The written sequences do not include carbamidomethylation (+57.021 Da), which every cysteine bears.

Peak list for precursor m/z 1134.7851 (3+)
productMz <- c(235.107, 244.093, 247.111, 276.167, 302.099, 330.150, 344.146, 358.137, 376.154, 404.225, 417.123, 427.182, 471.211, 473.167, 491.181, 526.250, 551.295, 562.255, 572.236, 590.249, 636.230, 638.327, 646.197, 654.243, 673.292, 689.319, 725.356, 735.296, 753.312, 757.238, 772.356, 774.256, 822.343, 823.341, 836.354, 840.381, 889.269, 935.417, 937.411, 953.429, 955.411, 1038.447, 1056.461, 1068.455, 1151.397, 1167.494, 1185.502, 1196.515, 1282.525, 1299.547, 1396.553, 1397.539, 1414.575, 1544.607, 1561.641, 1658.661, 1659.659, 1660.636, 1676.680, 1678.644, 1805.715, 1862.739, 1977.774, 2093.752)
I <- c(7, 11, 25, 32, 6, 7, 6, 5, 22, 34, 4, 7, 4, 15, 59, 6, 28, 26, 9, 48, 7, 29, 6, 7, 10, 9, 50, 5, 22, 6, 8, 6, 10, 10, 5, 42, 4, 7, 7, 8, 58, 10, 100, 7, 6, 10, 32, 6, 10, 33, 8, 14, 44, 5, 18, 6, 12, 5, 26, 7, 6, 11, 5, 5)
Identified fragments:
235.11	int(SF)
244.09	int(DQ)
247.11	b2
276.17	y2
302.10	int(DGE)
344.15	int(VED)
358.14	int(DQN)
376.15	b3
404.23	y3
417.12	int(DDGE)
427.18	b4-CH4SO
473.17	b4-H2O
491.18	b4
526.25	b5-CH4SO
551.30	y4
562.26	a5
572.24	b5-H2O
590.25	b5
638.33	y5
689.32	b6-CH4SO
725.36	y6
735.30	b6-H2O
753.31	b6
840.38	y7
935.42	b8-H2O
953.43	b8
955.41	y8
1038.45	y9-H2O
1056.46	y9
1068.46	b9
1167.49	y10-H2O
1185.50	y10
1196.52	b10
1282.53	y11-NH3
1299.55	y11
1396.55	y12-H2O
1397.54	y12-NH3
1414.58	y12
1544.61	y13-NH3
1561.64	y13
1658.66	y14-H2O
1676.68	y14
1805.72	y15
1862.74	y16
1977.77	y17
Potential peptides: {"M[+15.9949]VEDVYSLDQNDDGEDFDNETDDSSFQTR": 0.99}
PTMs: oxidation on M1; Formula: C138H200N36O63S; Intensity explained: 88%; Bonds covered: 24 of 28; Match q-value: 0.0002; Protein's organism: Ramazzottius varieornatus; Measured neutral mass: 3401.333 Da; Residues whose order the peaks leave open: M1-V2, S7-L8, N11-D12, T28-R29

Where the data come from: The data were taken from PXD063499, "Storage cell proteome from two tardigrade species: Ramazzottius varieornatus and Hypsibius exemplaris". Species in the dataset: Ramazzottius varieornatus and Hypsibius exemplaris. Recorded for this sample: material: storage cells; treatment: starved 48 h. The enzyme used for digestion was trypsin. These are HCD spectra acquired on Orbitrap Exploris 480.